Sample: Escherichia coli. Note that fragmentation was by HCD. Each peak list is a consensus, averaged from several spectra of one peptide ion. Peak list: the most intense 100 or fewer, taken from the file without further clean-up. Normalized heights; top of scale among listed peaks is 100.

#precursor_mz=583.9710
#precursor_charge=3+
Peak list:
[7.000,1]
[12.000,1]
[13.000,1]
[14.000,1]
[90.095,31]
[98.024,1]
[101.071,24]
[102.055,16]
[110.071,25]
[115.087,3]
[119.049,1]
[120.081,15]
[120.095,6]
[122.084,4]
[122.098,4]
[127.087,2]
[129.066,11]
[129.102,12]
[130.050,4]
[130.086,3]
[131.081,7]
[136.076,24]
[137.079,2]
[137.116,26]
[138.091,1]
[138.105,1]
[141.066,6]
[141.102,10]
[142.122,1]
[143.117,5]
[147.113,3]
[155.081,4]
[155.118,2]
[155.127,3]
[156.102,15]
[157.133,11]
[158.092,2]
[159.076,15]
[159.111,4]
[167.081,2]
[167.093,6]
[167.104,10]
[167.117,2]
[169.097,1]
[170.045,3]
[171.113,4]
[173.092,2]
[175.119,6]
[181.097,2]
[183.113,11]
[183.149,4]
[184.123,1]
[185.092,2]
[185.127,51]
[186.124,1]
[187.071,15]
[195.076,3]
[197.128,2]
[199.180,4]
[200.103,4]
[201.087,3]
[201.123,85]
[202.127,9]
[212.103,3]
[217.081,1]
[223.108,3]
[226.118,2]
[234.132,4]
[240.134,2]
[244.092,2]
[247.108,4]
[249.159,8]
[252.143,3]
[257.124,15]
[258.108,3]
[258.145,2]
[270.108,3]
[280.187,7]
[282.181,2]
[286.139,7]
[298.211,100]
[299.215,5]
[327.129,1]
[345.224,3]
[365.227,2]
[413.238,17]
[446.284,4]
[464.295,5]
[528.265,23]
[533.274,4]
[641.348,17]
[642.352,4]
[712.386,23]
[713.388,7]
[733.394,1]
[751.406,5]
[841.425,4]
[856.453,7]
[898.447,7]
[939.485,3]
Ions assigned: 185.127 y1 | 298.211 y2 | 413.238 y3 | 528.265 y4 | 641.348 y5 | 712.386 y6 | 841.425 y7 | 898.447 y8 | 365.227 b3 | 464.295 b4 | 751.406 b7 | 167.117 y1-H2O | 446.284 b4-H2O | 733.394 b7-H2O | 201.123 a2 | 131.081 internal TG-CO | 141.066 internal TG-H2O | 159.076 internal TG | 173.092 internal EA-CO | 187.071 internal GE | 201.087 internal EA | 240.134 internal VTG-H2O | 252.143 internal DK[Label:13C(6)15N(2)] | 258.108 internal GEA | 258.145 internal VTG | 102.055 E immonium | 202.127 a2 isotope | 299.215 y2 isotope | 642.352 y5 isotope | 713.388 y6 isotope
Candidates, best first:
- LDK[Label:13C(6)15N(2)]VTGETGEAIDDLR[Label:13C(6)15N(4)] - almost certain
Modifications: a heavy SILAC label on K3 and a heavy SILAC label on R16
Calculated mass: 1748.8911 Da
Explained intensity: 52%
Cleavages seen: 11 of 15
Protein: UPF0149 protein YgfB (ygfB, P0A8C4)
Residues: 123-138